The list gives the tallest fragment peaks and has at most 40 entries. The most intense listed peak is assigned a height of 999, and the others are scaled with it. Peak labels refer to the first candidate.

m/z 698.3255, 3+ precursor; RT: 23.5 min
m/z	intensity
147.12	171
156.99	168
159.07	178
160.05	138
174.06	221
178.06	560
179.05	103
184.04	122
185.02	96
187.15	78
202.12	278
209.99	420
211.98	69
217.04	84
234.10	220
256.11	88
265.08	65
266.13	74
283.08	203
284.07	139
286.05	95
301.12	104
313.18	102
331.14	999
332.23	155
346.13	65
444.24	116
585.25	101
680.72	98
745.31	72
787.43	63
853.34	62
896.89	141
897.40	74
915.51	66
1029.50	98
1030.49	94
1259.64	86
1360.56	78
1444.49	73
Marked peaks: {"147.12": "y1 +K", "234.10": "y2 +S", "331.14": "y3 +P", "444.24": "y4 +L", "787.43": "y7 +QNT", "915.51": "y8 +K", "1029.50": "y9 +N", "1259.64": "y11 +DD", "1360.56": "y12 +T", "680.72": "y12 2+", "745.31": "y13 2+ +E", "853.34": "y15 2+ +SE", "896.89": "y16 2+ +S", "202.12": "b2 +NS", "301.12": "b3 +V", "217.04": "y2-NH3", "313.18": "y3-H2O", "184.04": "b2-H2O", "283.08": "b3-H2O", "174.06": "a2"}
Possible peptides:
* NSVSSEETDDNKQNTLPSK | 0.99
Formula: C83H137N25O38; Calculated monoisotopic mass: 2091.9556 Da; Error: -0.5 ppm; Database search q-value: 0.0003; Observed mass: 2091.955 Da; Stretches of unproven order: N1-S2, S5-E6, Q13-T15

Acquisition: The proteins had been digested by trypsin. Fragmentation was carried out by HCD. Fragment m/z values are accurate only to about 0.5.